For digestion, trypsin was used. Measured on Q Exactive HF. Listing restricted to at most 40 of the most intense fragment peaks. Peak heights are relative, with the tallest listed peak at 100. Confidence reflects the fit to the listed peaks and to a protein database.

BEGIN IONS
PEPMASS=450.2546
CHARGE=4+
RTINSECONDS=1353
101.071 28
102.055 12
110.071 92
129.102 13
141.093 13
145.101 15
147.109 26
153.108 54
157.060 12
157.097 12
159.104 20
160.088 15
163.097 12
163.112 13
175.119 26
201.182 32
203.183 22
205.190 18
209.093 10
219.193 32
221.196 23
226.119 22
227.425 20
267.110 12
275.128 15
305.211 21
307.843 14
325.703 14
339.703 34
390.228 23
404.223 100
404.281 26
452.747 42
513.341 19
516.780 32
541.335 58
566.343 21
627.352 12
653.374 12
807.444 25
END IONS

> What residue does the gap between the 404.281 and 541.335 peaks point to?
Spacing 137.054 -> histidine (H), residue mass 137.059.

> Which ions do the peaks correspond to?
566.34 y2; 653.37 y3; 404.28 b1; 541.34 b2; 339.70 b3^2+; 807.44 b4; 404.22 b4^2+; 452.75 b5^2+; 516.78 b6^2+; 513.34 a2; 226.12 int PQ; 267.11 int HE; 101.07 imm. Q; 102.06 imm. E; 110.07 imm. H; 305.21 tag ion

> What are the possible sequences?
(+304.21)-VHHEPQLSDK(+304.21)
Assignment confidence: very high, 99%
Runners-up: none in contention

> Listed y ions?
y2 and y3.

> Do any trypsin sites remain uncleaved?
No missed cleavages.

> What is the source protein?
Calumenin (A0A8C2R8A3), residues 127 to 136 (not unique: other genes encoding it, 7).